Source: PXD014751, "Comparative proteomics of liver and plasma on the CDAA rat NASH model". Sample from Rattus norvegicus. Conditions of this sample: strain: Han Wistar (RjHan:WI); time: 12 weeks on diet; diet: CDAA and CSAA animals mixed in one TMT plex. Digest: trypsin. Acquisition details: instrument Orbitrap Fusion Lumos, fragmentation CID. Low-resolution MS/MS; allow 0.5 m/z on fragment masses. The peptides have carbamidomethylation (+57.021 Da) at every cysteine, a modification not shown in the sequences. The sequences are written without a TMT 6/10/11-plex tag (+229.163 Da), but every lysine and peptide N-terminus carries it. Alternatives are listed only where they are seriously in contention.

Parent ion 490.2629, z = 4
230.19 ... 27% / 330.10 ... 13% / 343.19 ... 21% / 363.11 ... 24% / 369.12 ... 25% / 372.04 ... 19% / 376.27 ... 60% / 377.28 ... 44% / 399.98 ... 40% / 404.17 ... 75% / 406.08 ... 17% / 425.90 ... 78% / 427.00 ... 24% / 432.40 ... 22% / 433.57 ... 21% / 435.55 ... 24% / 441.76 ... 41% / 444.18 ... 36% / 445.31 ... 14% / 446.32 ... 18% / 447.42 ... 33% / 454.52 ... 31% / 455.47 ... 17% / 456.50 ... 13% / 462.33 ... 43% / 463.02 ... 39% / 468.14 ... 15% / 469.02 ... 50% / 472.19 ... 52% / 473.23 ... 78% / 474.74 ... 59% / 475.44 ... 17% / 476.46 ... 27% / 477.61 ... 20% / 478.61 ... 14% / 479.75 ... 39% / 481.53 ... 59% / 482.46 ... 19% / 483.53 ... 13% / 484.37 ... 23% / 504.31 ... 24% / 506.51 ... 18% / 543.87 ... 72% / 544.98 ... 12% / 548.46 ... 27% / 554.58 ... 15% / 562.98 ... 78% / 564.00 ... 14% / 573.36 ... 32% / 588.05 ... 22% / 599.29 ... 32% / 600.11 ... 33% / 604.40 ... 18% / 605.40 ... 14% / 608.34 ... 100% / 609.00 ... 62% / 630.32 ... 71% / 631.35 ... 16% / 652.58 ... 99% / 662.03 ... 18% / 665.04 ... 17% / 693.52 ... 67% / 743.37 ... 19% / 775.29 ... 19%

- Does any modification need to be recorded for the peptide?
  No.

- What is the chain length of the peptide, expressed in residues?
  14 amino acid residues.

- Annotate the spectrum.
  343.19: b(1)
444.18: b(2)
445.31: b(2) iso1
543.87: y(8)++
573.36: b(3)
608.34: y(9)++
630.32: b(4)
631.35: b(4) iso1
665.04: y(10)++
693.52: y(11)++
743.37: b(5)

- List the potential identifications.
  1) ITEGLEVHFVEHYR (very high, 98%)

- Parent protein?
  Lon protease homolog, mitochondrial (Lonp1, Q924S5), residues 917 to 930.

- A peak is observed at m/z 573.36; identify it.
  Identity of m/z 573.36: b(3) - the first 3 residues (ITE), charge 1+.